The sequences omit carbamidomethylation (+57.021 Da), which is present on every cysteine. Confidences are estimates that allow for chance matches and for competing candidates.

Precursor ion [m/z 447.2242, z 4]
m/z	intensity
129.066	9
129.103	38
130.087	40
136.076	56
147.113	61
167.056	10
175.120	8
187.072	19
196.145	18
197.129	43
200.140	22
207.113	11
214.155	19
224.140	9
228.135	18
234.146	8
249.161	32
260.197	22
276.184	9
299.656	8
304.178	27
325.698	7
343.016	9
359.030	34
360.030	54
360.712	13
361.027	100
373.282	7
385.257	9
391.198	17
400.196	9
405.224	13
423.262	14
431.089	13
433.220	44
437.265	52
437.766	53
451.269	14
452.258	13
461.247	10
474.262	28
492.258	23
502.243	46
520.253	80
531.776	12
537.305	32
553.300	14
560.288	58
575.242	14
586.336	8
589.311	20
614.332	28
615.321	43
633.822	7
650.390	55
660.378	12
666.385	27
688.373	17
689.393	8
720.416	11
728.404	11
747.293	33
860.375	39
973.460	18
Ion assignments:
ion	m/z
y_1	147.113
y_2	260.197
y_3	373.282
y_8²⁺	474.262
y_9²⁺	531.776
y_10²⁺	560.288
y_11²⁺	633.822
b_2	304.178
b_3	433.220
b_4	520.253
y_1-H2O	129.103
y_1-NH3	130.087
b_4-H2O	502.243
a_2	276.184
a_3	405.224
a_4	492.258
Match: RFESFGDSSREDLIK - very strong
Formula: C77H120N22O27; Explained intensity: 32%; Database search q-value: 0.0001; Observed mass: 1784.868 Da

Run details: Peptides were produced with trypsin as the protease. The peptide ions were fragmented by HCD; the mass spectrometer was Q Exactive.